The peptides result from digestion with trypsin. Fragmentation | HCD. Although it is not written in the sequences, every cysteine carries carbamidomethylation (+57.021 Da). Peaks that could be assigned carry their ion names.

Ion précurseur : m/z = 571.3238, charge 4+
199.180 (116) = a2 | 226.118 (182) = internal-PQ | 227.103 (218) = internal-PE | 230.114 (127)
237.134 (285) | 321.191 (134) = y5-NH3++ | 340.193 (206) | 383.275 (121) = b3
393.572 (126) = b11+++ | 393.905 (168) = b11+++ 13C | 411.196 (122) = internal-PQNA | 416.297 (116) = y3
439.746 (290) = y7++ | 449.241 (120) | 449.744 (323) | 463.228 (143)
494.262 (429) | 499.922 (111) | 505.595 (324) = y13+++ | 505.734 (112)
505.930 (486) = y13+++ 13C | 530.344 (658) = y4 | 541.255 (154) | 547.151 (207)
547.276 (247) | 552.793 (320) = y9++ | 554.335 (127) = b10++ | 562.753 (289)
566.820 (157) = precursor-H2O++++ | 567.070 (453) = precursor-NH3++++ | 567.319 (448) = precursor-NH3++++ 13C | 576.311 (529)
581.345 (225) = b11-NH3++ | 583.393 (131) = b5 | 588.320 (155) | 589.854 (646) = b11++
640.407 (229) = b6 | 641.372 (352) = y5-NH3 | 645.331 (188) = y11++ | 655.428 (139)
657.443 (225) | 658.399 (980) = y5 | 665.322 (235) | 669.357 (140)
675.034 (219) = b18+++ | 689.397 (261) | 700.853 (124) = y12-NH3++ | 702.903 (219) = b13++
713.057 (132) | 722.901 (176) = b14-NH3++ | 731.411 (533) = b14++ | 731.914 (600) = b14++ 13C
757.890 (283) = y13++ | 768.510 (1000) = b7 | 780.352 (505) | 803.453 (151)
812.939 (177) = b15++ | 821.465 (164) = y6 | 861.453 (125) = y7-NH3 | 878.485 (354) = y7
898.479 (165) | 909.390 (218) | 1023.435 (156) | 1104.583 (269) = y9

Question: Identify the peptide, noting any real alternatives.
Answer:
#1 ILRLSGKPQNAPEGYQNRLK	99%

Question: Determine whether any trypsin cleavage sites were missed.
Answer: Yes, 2; the enzyme did not cut after R3 and R18.

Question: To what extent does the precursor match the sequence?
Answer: m/z (calc) = 571.3237; error = +0.3 ppm.

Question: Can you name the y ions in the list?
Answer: y3, y4, y5, y6, y7, y9, y11 and y13.